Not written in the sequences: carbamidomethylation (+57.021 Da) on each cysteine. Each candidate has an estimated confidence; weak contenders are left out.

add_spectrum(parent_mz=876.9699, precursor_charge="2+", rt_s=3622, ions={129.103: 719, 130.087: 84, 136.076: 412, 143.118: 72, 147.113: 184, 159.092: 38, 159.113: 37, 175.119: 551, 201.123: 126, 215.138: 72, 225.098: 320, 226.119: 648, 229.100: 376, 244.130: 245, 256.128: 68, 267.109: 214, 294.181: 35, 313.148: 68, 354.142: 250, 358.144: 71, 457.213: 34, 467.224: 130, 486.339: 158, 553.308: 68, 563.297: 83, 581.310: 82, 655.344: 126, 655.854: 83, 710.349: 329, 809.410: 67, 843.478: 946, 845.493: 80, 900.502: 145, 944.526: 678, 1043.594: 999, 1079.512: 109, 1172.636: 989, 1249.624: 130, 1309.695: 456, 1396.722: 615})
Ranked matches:
- GSVLSHEVTPMEVLVR (99%)
Mods: none; Formula: C76H129N21O24S; Monoisotopic mass: 1751.9240 Da; Precursor mass error: +0.7 ppm; Intensity explained: 79%; Bonds covered: 9 of 15
Peak assignments: 175.119 is y1; 201.123 is int(LS); 225.098 is int(SH); 226.119 is b3-18; 229.100 is int(PM); 244.130 is b3; 267.109 is int(HE); 354.142 is int(SHE); 358.144 is int(PME); 457.213 is int(PMEV); 467.224 is int(LSHE); 486.339 is y4; 553.308 is a6; 563.297 is b6-18; 581.310 is b6; 655.344 is y11^2+; 710.349 is b7; 809.410 is b8; 843.478 is y7; 944.526 is y8; 1043.594 is y9; 1172.636 is y10; 1309.695 is y11; 1396.722 is y12

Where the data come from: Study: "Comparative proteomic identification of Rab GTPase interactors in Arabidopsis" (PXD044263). The analysed material came from Arabidopsis thaliana. Conditions of this sample: strain: Col-0; material: roots; treatment: naphthyl acetic acid; dose: 5 µM; time: 3 days after treatment (17 days growth); medium: 0.3x Murashige and Skoog, 1% sucrose, liquid; extract: anti-GFP co-immunoprecipitation of crosslinked microsomes. Protease used: trypsin. Analysis was carried out on Q Exactive.